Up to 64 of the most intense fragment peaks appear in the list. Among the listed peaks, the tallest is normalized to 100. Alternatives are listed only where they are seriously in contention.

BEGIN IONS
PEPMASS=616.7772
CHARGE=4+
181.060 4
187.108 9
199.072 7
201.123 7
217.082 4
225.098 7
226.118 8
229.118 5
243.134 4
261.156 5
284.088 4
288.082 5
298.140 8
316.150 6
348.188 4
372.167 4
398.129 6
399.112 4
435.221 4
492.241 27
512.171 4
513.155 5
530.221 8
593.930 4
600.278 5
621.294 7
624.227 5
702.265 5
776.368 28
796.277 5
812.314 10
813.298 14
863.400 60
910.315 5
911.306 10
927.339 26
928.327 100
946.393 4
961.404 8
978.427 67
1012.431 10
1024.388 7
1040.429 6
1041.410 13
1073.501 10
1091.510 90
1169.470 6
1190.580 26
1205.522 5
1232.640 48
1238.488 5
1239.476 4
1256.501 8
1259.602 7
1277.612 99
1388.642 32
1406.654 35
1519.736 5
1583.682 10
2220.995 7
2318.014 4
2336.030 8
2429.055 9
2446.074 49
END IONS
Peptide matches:
1) QN[Deamidated]GDNKGDDIESVLDSHFGSSNK 0.85
Mods: deamidation on N2
Elemental formula: C100H154N30O43
Theoretical neutral mass: 2463.0786 Da
Matched intensity: 80%
Backbone bonds with an ion: 14 of 22
Residues the ladder does not order: G3-D9, H17-F18, N22-K23
Annotated peaks: 187.11 [internal-SV], 199.07 [internal-ES-18], 201.12 [internal-DI-28], 217.08 [internal-ES], 225.10 [internal-SH], 229.12 [internal-DI], 243.13 [internal-IE], 261.16 [y2], 284.09 [b3-17], 288.08 [internal-N[Deamidated]GD], 298.14 [internal-ESV-18], 316.15 [internal-ESV], 348.19 [y3], 372.17 [internal-SHF], 398.13 [b4-18], 399.11 [b4-17], 435.22 [y4], 492.24 [y5], 512.17 [b5-18], 513.16 [b5-17], 621.29 [y6-18], 776.37 [y7], 812.31 [b8-18], 813.30 [b8-17], 863.40 [y8], 927.34 [b9-18], 928.33 [b9-17], 961.40 [y9-17], 978.43 [y9], 1040.43 [b10-18], 1041.41 [b10-17], 1073.50 [y10-18], 1091.51 [y10], 1169.47 [b11-18], 1190.58 [y11], 1256.50 [b12-18], 1259.60 [y12-18], 1277.61 [y12], 1388.64 [y13-18], 1406.65 [y13], 1519.74 [y14], 1583.68 [b15-18], 2221.00 [y21], 2336.03 [y22]

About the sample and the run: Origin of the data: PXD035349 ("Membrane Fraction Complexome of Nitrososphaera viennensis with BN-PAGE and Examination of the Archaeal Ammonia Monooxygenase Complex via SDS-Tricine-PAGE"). The sample material stems from Nitrososphaera viennensis EN76. Conditions of this sample: strain: EN76; material: membrane fraction; medium: freshwater medium with ammonium chloride and pyruvate; setting: continuous bioreactor culture; extract: n-dodecyl-beta-D-maltoside solubilised membrane proteins, gel bands. The digestion used trypsin. These spectra were measured on Q Exactive HF. Note that fragments of known charge are reported as if singly charged.